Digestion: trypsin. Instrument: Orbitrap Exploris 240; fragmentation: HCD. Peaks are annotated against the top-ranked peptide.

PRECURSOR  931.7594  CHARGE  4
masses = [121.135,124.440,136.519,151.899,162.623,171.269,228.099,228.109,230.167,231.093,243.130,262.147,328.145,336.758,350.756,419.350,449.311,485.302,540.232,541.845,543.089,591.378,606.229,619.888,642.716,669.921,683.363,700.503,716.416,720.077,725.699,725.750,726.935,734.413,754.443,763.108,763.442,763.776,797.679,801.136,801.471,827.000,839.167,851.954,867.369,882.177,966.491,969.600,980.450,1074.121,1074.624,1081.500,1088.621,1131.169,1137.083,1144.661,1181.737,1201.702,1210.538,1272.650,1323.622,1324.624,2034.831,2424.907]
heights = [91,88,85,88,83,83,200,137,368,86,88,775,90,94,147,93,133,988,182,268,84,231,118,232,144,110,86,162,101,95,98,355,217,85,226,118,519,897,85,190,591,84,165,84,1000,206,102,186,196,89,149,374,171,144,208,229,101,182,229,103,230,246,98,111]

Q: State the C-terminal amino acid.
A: Arginine, i.e. R.

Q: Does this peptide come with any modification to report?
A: Yes, namely a TMT 6/10/11-plex tag on the N-terminus, a TMT 6/10/11-plex tag on K2, deamidation on N10 and a TMT 6/10/11-plex tag on K11.

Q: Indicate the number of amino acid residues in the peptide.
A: Residues: 27.

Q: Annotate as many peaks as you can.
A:
y2: 262.147
y4: 540.232
y7: 867.369
y8: 980.450
y9: 1081.500
y10: 1210.538
y11: 1323.622
b2: 700.503
b2++: 350.756
b5: 969.600
b5++: 485.302
b6++: 541.845
b7: 1181.737
b7++: 591.378
b8++: 619.888
b10++: 726.935
b14+++: 725.750
b15++: 1144.661
b15+++: 763.442
b16+++: 801.136
int. ET: 231.093
int. LE: 243.130
int. PTE: 328.145
int. PTEYD: 606.229
whole tag: 230.167
b15+++ 13C: 763.776
y11 13C: 1324.624

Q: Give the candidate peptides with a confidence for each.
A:
1. [+229.1629]-LK[+229.1629]PGDLVGVN[+0.9840]K[+229.1629]DSYLILETLPTEYDSR	0.95

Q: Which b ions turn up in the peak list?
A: b2, b5, b6, b7, b8, b10, b14, b15 and b16.